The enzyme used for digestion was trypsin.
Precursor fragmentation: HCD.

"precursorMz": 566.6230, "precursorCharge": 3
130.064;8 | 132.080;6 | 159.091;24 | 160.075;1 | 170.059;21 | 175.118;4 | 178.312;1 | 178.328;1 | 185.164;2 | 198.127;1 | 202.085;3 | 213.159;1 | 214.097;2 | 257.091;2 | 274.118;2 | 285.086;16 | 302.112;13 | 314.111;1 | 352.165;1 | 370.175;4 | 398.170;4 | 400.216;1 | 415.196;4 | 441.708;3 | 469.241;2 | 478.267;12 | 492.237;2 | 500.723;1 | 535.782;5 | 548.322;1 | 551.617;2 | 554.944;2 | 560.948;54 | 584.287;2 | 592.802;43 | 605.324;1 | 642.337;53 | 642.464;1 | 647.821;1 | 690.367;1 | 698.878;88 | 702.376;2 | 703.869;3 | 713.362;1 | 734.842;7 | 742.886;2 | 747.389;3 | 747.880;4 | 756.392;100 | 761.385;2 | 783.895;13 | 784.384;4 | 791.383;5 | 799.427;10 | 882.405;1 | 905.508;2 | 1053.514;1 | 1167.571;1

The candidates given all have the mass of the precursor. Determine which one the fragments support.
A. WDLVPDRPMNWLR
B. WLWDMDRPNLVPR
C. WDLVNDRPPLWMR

WDLVNDRPPLWMR, option C.

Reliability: 99%
Peaks accounted for:
mz,ion
159.09,immonium W
175.12,y1
185.16,int. LV-CO
213.16,int. LV
274.12,a2
302.11,b2
400.22,y6++
415.20,b3
441.71,b7-NH3++
478.27,y7++
492.24,y3
535.78,y8++
560.95,precursor-NH3+++
584.29,y9-NH3++
592.80,y9++
605.32,y4
642.34,y10++
690.37,y11-NH3++
698.88,y11++
702.38,y5
747.39,y12-H2O++
747.88,y12-NH3++
756.39,y12++
799.43,y6
882.41,b7-NH3
1167.57,y9-NH3